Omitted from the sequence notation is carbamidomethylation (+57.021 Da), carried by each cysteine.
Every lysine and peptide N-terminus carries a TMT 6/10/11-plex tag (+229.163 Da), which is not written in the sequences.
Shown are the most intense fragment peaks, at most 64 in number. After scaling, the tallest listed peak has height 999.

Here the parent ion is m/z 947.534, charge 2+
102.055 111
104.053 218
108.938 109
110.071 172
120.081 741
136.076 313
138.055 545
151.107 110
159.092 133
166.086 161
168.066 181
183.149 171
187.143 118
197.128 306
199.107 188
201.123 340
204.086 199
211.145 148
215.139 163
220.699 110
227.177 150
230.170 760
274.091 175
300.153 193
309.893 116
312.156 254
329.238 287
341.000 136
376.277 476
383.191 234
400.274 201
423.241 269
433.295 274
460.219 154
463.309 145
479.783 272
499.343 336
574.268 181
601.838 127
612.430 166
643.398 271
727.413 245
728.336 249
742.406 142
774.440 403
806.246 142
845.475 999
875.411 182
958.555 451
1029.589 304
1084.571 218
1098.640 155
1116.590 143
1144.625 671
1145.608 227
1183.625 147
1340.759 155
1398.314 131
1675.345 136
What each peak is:
166.086,y1+ +F
329.238,b1+ +V
499.343,b3+ +GL
643.398,b5+ +SG
774.440,b6+ +M
845.475,b7+ +A
958.555,b8+ +I
1029.589,b9+ +A
1144.625,b10+ +D
300.153,int(IAD)
104.053,immonium M
120.081,immonium F
230.170,tag ion
Candidates, best first:
#1 VGLSGMAIADITLLSGF (0.99)
Backbone bonds with an ion: 9 of 16
Observed mass: 1893.053 Da

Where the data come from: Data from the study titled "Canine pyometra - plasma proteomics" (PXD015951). Species of origin: Canis lupus familiaris. Digestion enzyme: trypsin. Which instrument? Q Exactive Plus.